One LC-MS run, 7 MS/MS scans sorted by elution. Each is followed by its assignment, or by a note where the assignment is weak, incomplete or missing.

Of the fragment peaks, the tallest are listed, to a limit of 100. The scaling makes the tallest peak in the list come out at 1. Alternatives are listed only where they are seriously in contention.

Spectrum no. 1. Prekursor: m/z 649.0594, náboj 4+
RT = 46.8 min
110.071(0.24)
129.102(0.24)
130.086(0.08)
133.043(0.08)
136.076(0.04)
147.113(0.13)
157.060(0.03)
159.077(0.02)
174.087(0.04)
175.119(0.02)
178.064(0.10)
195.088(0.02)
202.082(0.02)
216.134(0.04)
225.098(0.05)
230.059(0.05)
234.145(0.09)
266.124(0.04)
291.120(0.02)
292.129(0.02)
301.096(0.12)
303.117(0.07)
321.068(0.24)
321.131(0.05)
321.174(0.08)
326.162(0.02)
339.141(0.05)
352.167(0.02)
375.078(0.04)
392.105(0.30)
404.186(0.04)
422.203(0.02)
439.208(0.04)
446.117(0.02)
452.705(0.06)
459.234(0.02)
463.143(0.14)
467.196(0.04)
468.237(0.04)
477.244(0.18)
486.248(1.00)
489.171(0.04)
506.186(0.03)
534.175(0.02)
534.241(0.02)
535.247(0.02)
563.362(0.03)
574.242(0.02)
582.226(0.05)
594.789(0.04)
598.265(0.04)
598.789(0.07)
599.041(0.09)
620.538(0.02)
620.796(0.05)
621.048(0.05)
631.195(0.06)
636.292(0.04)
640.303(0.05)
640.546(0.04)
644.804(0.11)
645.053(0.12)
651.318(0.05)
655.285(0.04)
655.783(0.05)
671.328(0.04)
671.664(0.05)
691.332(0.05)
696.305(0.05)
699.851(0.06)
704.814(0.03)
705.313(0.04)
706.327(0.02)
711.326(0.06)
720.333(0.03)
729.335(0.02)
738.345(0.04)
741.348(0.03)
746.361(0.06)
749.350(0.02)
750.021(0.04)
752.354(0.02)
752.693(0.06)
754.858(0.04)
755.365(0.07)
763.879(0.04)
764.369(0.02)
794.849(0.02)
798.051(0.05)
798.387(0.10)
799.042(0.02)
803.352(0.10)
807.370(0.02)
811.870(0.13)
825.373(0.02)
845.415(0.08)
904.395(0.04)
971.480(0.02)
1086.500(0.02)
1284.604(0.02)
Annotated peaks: y1 +K 147.113, y2 +S 234.145, y3 +S 321.174, y8 971.480, y8^2 486.248, y12^2 699.851, y13^2 +Q 763.879, y14^2 +Y 845.415, y17^3 +KGH 671.328, y19^3 +QN(+0.98) 752.354, y20^3 +H 798.051, y20^4 598.789, b2 +NS 202.082, b3 +H 339.141, b4 +Q 467.196, b5 +N(+0.98) 582.226, b8 +KGH 904.395, b8^2 452.705, b9^2 +Y 534.241, b10^2 +Q 598.265, b11^2 +N 655.285, b12^2 +V 704.814, b14^2 +VD 811.870, y1-H2O 129.102, y1-NH3 130.086, y2-H2O 216.134, y8-H2O^2 477.244, y9-NH3^2 535.247, y12-NH3^2 691.332, y13-NH3^2 755.365, b3-H2O 321.131, b4-H2O^2 225.098, b12-NH3^2 696.305, b14-NH3^2 803.352, a2 174.087, precursor-NH3^4 644.804, int. GH 195.088, int. HQ 266.124, int. YQ 292.129, immonium H 110.071, immonium Y 136.076, y20^4 M+1 599.041, precursor-NH3^4 M+1 645.053, b11^2 M+1 655.783, y17^3 M+1 671.664, b12^2 M+1 705.313, y20^3 M+1 798.387
Rank 1: NSHQN(+0.98)KGHYQNVVDVREEHSSK
Estimated confidence: 90%
Runners-up: NSHQ(+0.98)NKGHYQNVVDVREEHSSK (5%)

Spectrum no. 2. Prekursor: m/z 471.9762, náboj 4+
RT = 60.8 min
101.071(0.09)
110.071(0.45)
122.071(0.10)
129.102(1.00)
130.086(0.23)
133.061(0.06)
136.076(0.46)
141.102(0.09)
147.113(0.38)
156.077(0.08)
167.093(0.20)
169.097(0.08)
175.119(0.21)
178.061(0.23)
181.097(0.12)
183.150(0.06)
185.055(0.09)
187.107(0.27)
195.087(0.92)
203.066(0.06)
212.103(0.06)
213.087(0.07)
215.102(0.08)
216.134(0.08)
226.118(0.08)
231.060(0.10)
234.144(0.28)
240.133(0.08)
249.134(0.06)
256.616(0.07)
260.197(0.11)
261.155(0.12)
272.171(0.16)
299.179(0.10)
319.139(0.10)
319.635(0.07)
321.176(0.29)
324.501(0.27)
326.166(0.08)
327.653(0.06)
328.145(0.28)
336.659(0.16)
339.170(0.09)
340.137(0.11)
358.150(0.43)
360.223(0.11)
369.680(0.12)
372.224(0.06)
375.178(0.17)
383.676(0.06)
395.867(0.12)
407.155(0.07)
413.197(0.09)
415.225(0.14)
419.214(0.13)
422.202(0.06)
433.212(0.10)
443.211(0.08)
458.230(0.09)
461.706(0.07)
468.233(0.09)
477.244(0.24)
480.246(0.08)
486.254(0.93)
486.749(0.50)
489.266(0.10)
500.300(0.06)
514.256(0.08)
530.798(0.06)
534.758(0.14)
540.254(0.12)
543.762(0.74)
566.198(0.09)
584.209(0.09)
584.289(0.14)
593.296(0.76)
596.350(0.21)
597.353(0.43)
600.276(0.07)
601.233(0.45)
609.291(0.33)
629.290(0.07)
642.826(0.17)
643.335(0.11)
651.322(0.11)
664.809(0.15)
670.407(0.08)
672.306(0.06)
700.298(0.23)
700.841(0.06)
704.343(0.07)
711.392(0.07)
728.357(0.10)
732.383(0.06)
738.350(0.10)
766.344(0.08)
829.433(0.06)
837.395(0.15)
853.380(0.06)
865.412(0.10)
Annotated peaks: y1 +K 147.113, y2 +S 234.144, y3 +S 321.176, y4 +H 458.230, y8^2 486.254, y8^3 324.501, y9^2 +D 543.762, y10^2 +V 593.296, y10^3 395.867, y11^2 +V 642.826, b2 +GH 195.087, b3 +Y 358.150, b5 +QN(+0.98) 601.233, b6 +V 700.298, y1-H2O 129.102, y1-NH3 130.086, y2-H2O 216.134, y8-H2O^2 477.244, y9-H2O^2 534.758, y10-H2O^2 584.289, y14-NH3^2 837.395, b3-H2O 340.137, b5-NH3 584.209, a2 167.093, a6 672.306, int. N(+0.98)V-CO 187.107, int. N(+0.98)V 215.102, int. YQN(+0.98) 407.155, immonium Q 101.071, immonium H 110.071, immonium Y 136.076
Rank 1: GHYQN(+0.98)VVDVREEHSSK
Estimated confidence: 80%
Runners-up: GHYQ(+0.98)NVVDVREEHSSK (20%)

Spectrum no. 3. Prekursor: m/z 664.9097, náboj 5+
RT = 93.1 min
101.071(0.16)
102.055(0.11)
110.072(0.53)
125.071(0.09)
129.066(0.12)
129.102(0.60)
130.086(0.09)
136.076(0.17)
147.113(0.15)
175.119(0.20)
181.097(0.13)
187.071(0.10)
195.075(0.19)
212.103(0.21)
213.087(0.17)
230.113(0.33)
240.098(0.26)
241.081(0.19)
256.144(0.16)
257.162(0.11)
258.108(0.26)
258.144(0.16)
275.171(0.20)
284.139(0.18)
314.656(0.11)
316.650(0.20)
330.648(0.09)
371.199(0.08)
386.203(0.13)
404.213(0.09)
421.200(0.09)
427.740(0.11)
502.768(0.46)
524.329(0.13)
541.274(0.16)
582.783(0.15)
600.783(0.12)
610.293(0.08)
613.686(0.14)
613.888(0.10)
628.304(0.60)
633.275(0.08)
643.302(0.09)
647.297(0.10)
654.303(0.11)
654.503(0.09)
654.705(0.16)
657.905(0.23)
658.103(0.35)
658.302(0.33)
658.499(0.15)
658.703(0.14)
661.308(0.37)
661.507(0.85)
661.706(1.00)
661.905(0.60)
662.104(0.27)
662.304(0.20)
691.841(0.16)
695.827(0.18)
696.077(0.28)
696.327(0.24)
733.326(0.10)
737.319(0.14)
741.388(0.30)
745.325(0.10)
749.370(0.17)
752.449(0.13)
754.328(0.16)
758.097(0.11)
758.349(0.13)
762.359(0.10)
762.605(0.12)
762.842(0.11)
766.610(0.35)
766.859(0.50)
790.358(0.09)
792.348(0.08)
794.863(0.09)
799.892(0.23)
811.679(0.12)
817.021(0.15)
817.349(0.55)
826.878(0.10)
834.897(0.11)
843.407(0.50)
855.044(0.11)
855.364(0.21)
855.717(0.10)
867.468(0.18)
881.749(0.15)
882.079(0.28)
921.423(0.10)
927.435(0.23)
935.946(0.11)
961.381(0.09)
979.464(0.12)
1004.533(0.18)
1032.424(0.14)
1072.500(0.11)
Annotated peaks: y1 +K 147.113, y2 +Q 275.171, y3 +E 404.213, y4 +H 541.274, y4^3 181.097, y5 +S 628.304, y5^2 314.656, y6 +L 741.388, y6^2 371.199, y7^2 +L 427.740, y12^2 749.370, y13^2 +T 799.892, y14^2 +S 843.407, y16^2 +GQ 935.946, y17^2 +S 979.464, y18^3 +E 696.327, y19^2 +G 1072.500, y24^3 881.749, b2 +QE 258.108, b14^2 754.328, y1-H2O 129.102, y1-NH3 130.086, y2-H2O 257.162, y2-NH3 258.144, y3-H2O 386.203, y5-H2O 610.293, y14-NH3^2 834.897, b2-H2O 240.098, b2-NH3 241.081, b5-H2O^2 330.648, b8-NH3 961.381, b9-NH3 1032.424, b14-H2O^2 745.325, a1 101.071, a2 230.113, precursor-H2O^5 661.308, precursor-NH3^5 661.507, int. PWH 421.200, immonium E 102.055, immonium H 110.072, precursor-NH3^5 M+1 661.706, precursor-NH3^5 M+2 661.905, precursor-NH3^5 M+3 662.104, y24^3 M+1 882.079
Rank 1: QEPWHGENAKGESGQSTN(+0.98)REQDLLSHEQK
Estimated confidence: 60%
Runners-up: QEPWHGENAKGESGQSTNREQ(+0.98)DLLSHEQK (35%)

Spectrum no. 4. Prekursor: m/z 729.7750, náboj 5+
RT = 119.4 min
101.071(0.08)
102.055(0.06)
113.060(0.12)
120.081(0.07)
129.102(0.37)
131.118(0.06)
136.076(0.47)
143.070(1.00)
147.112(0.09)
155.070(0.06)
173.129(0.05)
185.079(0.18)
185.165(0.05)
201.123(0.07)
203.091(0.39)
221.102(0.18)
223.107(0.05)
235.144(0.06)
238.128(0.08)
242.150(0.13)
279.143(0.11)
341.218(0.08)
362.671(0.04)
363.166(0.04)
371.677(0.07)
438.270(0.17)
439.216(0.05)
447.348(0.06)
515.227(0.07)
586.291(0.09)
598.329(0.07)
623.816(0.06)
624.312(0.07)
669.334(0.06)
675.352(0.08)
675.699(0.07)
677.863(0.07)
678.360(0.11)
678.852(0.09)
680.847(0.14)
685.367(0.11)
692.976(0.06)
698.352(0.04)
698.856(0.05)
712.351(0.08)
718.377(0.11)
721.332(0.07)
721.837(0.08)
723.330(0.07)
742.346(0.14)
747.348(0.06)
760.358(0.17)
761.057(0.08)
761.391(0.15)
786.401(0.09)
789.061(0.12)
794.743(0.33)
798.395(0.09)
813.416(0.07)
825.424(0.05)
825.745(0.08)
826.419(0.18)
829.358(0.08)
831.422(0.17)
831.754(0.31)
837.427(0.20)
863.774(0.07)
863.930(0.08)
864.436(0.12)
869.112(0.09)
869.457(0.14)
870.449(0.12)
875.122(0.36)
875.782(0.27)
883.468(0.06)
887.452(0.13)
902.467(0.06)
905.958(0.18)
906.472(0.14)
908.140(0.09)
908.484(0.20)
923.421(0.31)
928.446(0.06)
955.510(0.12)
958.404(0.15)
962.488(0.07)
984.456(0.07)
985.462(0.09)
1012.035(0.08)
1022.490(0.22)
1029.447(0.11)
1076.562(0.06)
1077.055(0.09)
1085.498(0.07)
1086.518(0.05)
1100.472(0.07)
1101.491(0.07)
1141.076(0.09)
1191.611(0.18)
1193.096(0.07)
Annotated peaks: y1 +K 147.112, y13^2 813.416, y14^2 +N 870.449, y15^2 +A 905.958, y16^2 +V 955.510, y17^2 +L 1012.035, y18^2 +E 1076.562, y19^2 +E 1141.076, y19^3 761.057, y20^2 +T 1191.611, y20^3 794.743, y21^3 +Q 837.427, y22^3 +L 875.122, y23^3 +V 908.140, y24^3 +Y 962.488, b6 586.291, b8 +SS 760.358, b9 +Y 923.421, b10 +V 1022.490, y1-H2O 129.102, b2-H2O^2 120.081, b8-H2O 742.346, b8-H2O^2 371.677, b12-NH3^2 623.816, int. VLQ 341.218, immonium Q 101.071, immonium E 102.055, immonium Y 136.076, y19^3 M+1 761.391, y18^2 M+1 1077.055
Rank 1: KQGGSQSSYVLQTEELVANKQQRETKNSHQNK
Estimated confidence: 90%

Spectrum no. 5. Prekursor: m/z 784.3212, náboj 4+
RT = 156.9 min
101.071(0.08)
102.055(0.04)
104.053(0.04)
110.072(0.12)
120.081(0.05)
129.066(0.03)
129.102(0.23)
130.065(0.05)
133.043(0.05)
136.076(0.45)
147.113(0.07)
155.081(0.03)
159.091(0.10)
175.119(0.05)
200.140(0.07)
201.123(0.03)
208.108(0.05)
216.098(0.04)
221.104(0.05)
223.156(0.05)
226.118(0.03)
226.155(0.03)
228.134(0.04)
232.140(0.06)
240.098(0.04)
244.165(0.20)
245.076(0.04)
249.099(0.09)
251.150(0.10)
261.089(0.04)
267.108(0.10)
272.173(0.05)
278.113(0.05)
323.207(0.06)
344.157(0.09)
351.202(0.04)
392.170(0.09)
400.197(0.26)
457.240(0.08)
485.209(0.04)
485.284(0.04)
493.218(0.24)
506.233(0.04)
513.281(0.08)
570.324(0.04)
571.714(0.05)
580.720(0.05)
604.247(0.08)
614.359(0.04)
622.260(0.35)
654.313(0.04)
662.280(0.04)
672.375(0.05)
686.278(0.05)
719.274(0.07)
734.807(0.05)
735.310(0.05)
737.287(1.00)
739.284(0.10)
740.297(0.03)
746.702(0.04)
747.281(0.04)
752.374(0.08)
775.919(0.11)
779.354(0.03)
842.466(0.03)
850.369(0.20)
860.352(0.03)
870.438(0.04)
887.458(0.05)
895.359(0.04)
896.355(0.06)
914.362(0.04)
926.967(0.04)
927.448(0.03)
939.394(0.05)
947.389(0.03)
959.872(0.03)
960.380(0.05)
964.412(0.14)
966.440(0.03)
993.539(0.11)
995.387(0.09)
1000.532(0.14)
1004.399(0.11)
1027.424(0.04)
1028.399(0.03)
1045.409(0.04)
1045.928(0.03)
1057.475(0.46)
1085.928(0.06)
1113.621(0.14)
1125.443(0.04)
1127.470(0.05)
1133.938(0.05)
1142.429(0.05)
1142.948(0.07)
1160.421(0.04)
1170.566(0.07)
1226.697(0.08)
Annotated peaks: y1 +R 175.119, y2 +G 232.140, y3 +C(+57.02) 392.170, y4 +T 493.218, y5 +E 622.260, y6 +D 737.287, y7 +I 850.369, y8 +N 964.412, y9 +Y 1127.470, b2 +EH 267.108, b7 914.362, b8 +M 1045.409, b9 +D 1160.421, b9^2 580.720, b16^2 1004.399, b17^2 +Y 1085.928, b18^2 +N 1142.948, y5-H2O 604.247, y6-H2O 719.274, y8-NH3 947.389, b2-H2O 249.099, b4-H2O 506.233, b7-H2O 896.355, b9-H2O 1142.429, b9-H2O^2 571.714, b14-H2O^2 895.359, b15-H2O^2 959.872, b16-H2O^2 995.387, b18-H2O^2 1133.938, a1 102.055, int. NI-CO 200.140, int. NI 228.134, int. DE 245.076, int. EM 261.089, int. YN 278.113, immonium M 104.053, immonium H 110.072, immonium C(cam) 133.043, immonium Y 136.076, immonium W 159.091, b15-H2O^2 M+1 960.380
Rank 1: EHKETC(+57.02)EMDWSDKMEAYNIDETC(+57.02)GR
Estimated confidence: 99%

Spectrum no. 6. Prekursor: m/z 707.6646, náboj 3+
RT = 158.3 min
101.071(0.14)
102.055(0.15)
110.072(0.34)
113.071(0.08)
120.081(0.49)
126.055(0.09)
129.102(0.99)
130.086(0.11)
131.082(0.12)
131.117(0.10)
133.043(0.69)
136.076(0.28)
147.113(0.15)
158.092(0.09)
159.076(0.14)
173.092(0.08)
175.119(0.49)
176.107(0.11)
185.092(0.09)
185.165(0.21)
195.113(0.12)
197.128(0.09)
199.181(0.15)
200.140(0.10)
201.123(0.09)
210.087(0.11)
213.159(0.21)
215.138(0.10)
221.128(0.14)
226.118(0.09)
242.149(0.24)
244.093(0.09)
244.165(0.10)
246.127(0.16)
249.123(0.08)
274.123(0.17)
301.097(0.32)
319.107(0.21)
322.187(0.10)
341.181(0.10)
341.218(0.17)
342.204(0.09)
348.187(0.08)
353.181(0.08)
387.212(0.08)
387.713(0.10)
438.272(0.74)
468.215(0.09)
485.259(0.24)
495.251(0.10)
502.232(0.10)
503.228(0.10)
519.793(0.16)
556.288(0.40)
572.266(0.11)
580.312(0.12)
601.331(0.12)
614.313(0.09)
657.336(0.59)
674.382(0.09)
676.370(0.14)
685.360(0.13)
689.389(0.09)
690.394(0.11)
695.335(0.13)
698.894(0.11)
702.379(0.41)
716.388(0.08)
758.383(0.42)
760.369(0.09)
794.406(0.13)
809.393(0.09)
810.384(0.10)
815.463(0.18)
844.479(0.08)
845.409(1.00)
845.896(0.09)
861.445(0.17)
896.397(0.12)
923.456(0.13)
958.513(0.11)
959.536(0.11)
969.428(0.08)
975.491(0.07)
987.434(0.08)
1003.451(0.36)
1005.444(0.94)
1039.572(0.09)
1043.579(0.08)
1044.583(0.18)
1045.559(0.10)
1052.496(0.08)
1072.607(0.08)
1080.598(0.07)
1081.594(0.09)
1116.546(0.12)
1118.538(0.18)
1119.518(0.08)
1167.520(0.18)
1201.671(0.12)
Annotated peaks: y1 +R 175.119, y2 +F 322.187, y4 +AY 556.288, y5 +T 657.336, y6 +T 758.383, y7 +S 845.409, y8 +C(+57.02) 1005.444, y9 +L 1118.538, b2 +GT 159.076, b3 +C(+57.02) 319.107, b5 +IA 503.228, b7 +KE 760.369, b9 +NE 1003.451, b9^2 502.232, y1-NH3 158.092, y8-H2O 987.434, b3-H2O 301.097, a2 131.082, immonium E 102.055, immonium F 120.081, immonium C(cam) 133.043, immonium Y 136.076
Rank 1: GTC(+57.02)IAKENELC(+57.02)STTAYFR
Estimated confidence: 99%

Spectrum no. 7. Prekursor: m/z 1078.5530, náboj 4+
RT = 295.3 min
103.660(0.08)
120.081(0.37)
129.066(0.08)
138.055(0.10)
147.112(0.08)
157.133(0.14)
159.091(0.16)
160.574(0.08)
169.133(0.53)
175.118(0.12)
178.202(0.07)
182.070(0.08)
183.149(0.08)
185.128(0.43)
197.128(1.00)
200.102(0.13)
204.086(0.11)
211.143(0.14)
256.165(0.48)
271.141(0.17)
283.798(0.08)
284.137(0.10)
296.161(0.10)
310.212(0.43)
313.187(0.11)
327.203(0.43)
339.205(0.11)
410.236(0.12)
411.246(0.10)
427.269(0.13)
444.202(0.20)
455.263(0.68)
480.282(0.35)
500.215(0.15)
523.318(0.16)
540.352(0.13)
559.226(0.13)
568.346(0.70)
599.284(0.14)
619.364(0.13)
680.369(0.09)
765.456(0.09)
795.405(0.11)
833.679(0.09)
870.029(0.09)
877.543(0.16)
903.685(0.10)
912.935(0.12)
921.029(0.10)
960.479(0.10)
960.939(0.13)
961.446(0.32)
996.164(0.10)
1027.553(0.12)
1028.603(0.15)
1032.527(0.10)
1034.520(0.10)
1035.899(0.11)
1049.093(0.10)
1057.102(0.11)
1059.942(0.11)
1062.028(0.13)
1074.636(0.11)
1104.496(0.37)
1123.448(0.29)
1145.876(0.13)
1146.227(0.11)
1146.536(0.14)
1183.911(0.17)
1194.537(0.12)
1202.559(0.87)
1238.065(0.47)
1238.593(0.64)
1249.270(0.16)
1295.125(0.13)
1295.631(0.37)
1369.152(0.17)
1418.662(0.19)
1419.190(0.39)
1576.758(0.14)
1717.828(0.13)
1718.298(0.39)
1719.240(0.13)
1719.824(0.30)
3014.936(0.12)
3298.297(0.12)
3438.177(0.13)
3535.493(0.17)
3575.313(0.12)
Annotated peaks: y1 +K 147.112, y3 +HC(+57.02) 444.202, y4 +D 559.226, y9 1123.448, y16^2 960.939, y18^2 +TW 1104.496, y20^2 +PV 1202.559, y21^2 +A 1238.065, y24^2 +TFL 1418.662, y29^2 1717.828, b2 +AL 185.128, b3 +A 256.165, b4 +A 327.203, b5 +Q 455.263, b6 +L 568.346, b9 +PVL 877.543, a2 157.133, a6 540.352, int. AAQ 271.141, int. LPV 310.212, int. AQL 313.187, int. AQLP 410.236, int. PWSE 500.215, int. PWSEV 599.284, immonium F 120.081, immonium W 159.091
Rank 1: ALAAQLPVLPWSEVTFLAPVTWPDKVVC(+57.02)VGMNYVDHC(+57.02)K
Estimated confidence: 90%

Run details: Sample from Homo sapiens. Sample conditions: material: ejaculated spermatozoa. Protease: trypsin. Fragmentation mode: HCD.